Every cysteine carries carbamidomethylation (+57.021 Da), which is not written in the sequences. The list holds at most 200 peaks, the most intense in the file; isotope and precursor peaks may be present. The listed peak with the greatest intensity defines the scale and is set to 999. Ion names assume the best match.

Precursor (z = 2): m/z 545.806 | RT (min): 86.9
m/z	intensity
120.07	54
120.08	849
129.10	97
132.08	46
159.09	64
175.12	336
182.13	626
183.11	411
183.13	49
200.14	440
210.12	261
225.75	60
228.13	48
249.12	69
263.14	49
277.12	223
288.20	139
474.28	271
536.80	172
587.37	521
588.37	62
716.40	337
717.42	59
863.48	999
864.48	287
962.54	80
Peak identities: 175.12 -> y1 | 288.20 -> y2 | 474.28 -> y3 | 587.37 -> y4 | 716.40 -> y5 | 863.48 -> y6 | 962.54 -> y7 | 228.13 -> b2 | 210.12 -> b2-H2O | 200.14 -> a2 | 536.80 -> p-H2O(2+) | 249.12 -> FE-CO internal | 277.12 -> FE internal | 120.08 -> Imm-F | 159.09 -> Imm-W | 588.37 -> y4 iso1 | 864.48 -> y6 iso1
Rank 1: QVFELWIR, probability 0.99
PTMs: none
Chemical formula: C53H79N13O12
Explained intensity: 78%
Bond coverage: 7 of 7
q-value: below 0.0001
Source protein: Pentatricopeptide repeat-containing protein-mitochondrial domain-containing protein (LOC101244583, A0A3Q7GGM5)
Location: 117-124
Species: Solanum lycopersicum
Precursor neutral mass: 1089.597 Da
Residues the ladder does not order: none

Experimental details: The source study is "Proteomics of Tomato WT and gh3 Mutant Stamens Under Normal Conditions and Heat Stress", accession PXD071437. The biological material was derived from Solanum lycopersicum. Digestion was done with trypsin. Spectra from Q Exactive.